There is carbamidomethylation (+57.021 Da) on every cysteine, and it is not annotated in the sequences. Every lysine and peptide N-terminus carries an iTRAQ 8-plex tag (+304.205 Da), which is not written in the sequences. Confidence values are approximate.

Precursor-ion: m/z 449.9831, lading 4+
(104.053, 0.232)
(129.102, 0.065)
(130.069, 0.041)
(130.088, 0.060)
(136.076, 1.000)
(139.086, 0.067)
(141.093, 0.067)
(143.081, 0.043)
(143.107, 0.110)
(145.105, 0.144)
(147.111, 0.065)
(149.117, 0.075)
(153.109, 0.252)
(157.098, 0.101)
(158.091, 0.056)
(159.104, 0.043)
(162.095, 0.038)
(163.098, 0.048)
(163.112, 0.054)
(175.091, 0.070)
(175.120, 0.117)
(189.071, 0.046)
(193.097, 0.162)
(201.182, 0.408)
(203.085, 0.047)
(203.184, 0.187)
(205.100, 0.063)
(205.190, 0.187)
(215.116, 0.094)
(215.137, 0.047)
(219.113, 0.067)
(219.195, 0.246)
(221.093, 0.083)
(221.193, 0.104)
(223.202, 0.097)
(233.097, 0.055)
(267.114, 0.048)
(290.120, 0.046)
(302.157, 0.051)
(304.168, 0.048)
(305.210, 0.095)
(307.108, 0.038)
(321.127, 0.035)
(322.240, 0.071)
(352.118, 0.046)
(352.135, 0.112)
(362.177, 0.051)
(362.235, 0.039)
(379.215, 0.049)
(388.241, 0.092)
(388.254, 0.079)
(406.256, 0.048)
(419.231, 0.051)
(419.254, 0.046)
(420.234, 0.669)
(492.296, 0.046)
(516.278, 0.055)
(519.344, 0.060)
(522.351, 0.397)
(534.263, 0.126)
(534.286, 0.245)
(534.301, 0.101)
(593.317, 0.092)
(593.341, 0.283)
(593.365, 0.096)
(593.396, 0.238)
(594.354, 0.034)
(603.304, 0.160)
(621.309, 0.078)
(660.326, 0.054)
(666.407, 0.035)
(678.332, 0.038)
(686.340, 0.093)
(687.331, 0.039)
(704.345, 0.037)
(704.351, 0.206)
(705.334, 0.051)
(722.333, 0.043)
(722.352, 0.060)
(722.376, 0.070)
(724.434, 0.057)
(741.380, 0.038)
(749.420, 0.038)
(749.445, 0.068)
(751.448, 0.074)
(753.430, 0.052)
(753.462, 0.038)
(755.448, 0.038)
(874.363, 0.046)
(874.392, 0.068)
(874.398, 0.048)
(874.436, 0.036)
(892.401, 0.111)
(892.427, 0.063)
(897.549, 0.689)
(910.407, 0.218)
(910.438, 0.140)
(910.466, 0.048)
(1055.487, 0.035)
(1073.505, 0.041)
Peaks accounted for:
522.351  y2 +AK
593.396  y3 +A
724.434  y4 +M
420.234  b1 +D
534.286  b2 +N
621.309  b3 +S
722.352  b4 +T
910.438  b6 +MG
1073.505  b7 +Y
516.278  b2-18
603.304  b3-18
704.351  b4-18
705.334  b4-17
892.401  b6-18
1055.487  b7-18
593.317  a3
290.120  internal TMG
352.135  internal MGY
104.053  M immonium
136.076  Y immonium
Leading candidate: DNSTMGYMAAK, 0.99
Modified residues: only the fixed ones | Molecular formula: C62[13C]14H125N19[15N]2O24S2 | Precursor error: -1.4 ppm | Cleavages seen: 8 of 10 | From protein: Heat shock protein 90 alpha family class A member 1 (HSP90AA1, A0ABI7XXT9) | Position in protein: 677-687 | Species: Felis catus | Order not shown by the fragments: M5-G6, A10-K11

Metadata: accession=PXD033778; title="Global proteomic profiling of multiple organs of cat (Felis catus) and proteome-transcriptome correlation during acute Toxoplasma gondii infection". The sample analysed here came from Felis catus. Digestion enzyme: trypsin. Acquisition was done on TripleTOF 5600.